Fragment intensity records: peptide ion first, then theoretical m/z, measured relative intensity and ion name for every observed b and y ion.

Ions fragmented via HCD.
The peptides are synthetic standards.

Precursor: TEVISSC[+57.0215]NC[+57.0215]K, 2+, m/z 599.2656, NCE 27
231.098 91 b2
307.143 3 y2
330.166 61 b3
421.186 2 y3
434.686 3 y7^2+
443.250 7 b4
484.220 7 y8^2+
530.282 2 b5
581.217 6 y4
668.249 20 y5
755.281 100 y6
868.365 76 y7
967.434 63 y8
1096.476 1 y9

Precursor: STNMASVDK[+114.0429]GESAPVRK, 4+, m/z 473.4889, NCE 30
147.113 8 y1
189.087 25 b2
250.171 30 y4^2+
285.690 3 y5^2+
303.130 13 b3
303.214 7 y2
329.206 4 y6^2+
393.727 1 y7^2+
402.282 10 y3
422.238 10 y8^2+
434.170 5 b4
462.916 1 y12^3+
499.335 100 y4
505.208 3 b5
543.307 23 y9^2+
570.372 17 y5
600.820 34 y10^2+
650.354 14 y11^2+
657.404 35 y6
693.870 27 y12^2+
729.389 31 y13^2+
786.447 9 y7
794.909 7 y14^2+
843.468 47 y8

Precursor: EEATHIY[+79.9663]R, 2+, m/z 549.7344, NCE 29
175.119 20 y1
259.092 28 b2
330.130 7 b3
334.649 74 y4^2+
385.173 60 y5^2+
418.149 53 y2
420.692 100 y6^2+
485.213 23 y7^2+
531.233 97 y3
568.236 8 b5
668.292 97 y4
769.339 63 y5
840.376 47 y6

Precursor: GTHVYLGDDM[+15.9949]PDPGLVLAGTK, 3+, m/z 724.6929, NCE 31
147.113 6 y1
159.076 1 b2
248.160 3 y2
296.135 25 b3
305.182 9 y3
376.219 14 y4
395.204 26 b4
422.203 1 b8^2+
428.269 32 y9^2+
479.717 10 b9^2+
489.303 17 y5
534.308 7 y11^2+
553.235 4 b10^2+
558.267 21 b5
588.372 14 y6
671.351 20 b6
701.456 4 y7
728.373 6 b7
758.477 12 y8
843.400 6 b8
855.530 100 y9
958.427 29 b9
970.557 6 y10
1013.483 2 b20^2+
1067.609 25 y11
1105.462 18 b10
1317.542 3 b12

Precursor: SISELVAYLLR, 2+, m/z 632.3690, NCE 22
175.119 14 y1
201.123 60 b2
288.155 16 b3
288.203 17 y2
401.287 12 y3
417.198 22 b4
424.274 6 y7^2+
530.282 29 b5
532.311 12 y9^2+
564.350 24 y4
629.350 20 b6
635.388 76 y5
700.388 7 b7
734.456 80 y6
847.540 75 y7
976.583 19 y8
1063.615 100 y9

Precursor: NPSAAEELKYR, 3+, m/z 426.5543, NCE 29
175.119 18 y1
212.103 11 b2
233.642 4 y3^2+
290.184 33 y4^2+
299.135 2 b3
338.182 37 y2
354.706 14 y5^2+
419.227 31 y6^2+
454.745 100 y7^2+
466.277 47 y3
490.264 28 y8^2+
533.780 47 y9^2+
579.361 29 y4
582.306 12 y10^2+
708.404 23 y5
837.446 17 y6
908.484 16 y7
979.521 2 y8
1066.553 3 y9

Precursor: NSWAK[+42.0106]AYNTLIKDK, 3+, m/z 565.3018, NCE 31
147.113 18 y1
202.082 29 b2
262.140 33 y2
388.162 8 b3
390.235 32 y3
503.319 44 y4
533.301 31 y9^2+
616.403 23 y5
618.353 51 y10^2+
653.872 100 y11^2+
717.451 30 y6
746.912 36 y12^2+
790.428 15 y13^2+
831.493 43 y7
994.557 32 y8
1065.594 55 y9
1235.699 14 y10
1306.737 6 y11

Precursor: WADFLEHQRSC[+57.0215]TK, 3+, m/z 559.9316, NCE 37
147.113 57 y1
248.160 20 y2
258.124 9 b2
408.191 9 y3
450.206 9 b7^2+
458.725 67 y7^2+
495.223 17 y4
514.235 29 b8^2+
523.246 63 y8^2+
579.788 46 y9^2+
651.324 47 y5
653.322 79 y10^2+
710.836 84 y11^2+
746.354 100 y12^2+
779.383 67 y6
899.405 20 b7
916.442 92 y7
1027.463 16 b8
1045.484 77 y8
1158.568 28 y9

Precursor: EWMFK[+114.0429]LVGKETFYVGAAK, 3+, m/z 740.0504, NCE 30
147.113 35 y1
218.150 21 y2
316.129 32 b2
346.208 29 y4
445.277 23 y5
557.301 18 y10^2+
585.811 37 y11^2+
608.340 39 y6
635.346 40 y12^2+
691.888 30 y13^2+
755.409 31 y7
812.956 44 y14^2+
856.456 40 y8
886.491 79 y15^2+
952.011 100 y16^2+
965.482 16 b15^2+
985.499 33 y9
1170.615 27 y11
1269.684 17 y12
1382.768 12 y13

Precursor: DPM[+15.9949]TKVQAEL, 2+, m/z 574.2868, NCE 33
132.102 100 y1
213.087 20 b2
261.145 19 y2
332.182 14 y3
360.122 19 b3
408.700 12 b7^2+
444.218 25 b8^2+
460.240 9 y4
461.170 27 b4
508.740 20 b9^2+
516.773 56 y9^2+
559.309 3 y5
589.265 11 b5
687.404 12 y6
688.333 17 b6
788.451 20 y7
816.392 19 b7
887.429 20 b8
935.487 14 y8
1016.472 11 b9

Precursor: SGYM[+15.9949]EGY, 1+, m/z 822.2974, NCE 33
182.081 6 y1
239.103 5 y2
308.124 100 b3
455.159 41 b4
515.181 17 y4
584.202 7 b5
641.224 3 b6
678.244 3 y5

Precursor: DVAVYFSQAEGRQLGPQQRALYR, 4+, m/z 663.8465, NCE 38
175.119 61 y1
215.103 72 b2
286.140 59 b3
338.182 4 y2
385.208 6 b4
514.959 10 y13^3+
516.291 3 y8^2+
522.303 3 y4
544.802 3 y9^2+
581.652 4 y15^3+
624.338 6 y16^3+
653.349 31 y17^3+
665.373 5 y11^2+
702.371 51 y18^3+
756.726 100 y19^3+
771.934 4 y13^2+
789.749 30 y20^3+
813.428 42 y21^3+
910.430 23 b8
979.519 8 y17^2+

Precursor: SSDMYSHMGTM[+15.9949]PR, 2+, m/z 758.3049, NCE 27
175.119 9 y1
272.172 27 y2
290.098 62 b3
421.139 32 b4
423.191 32 y7^2+
466.707 11 y8^2+
548.239 29 y9^2+
577.276 97 y5
584.202 10 b5
613.759 79 y10^2+
671.273 46 y11^2+
708.317 90 y6
714.789 19 y12^2+
808.293 32 b7
845.376 58 y7
932.408 100 y8
939.333 35 b8
1095.471 44 y9
1244.438 14 b11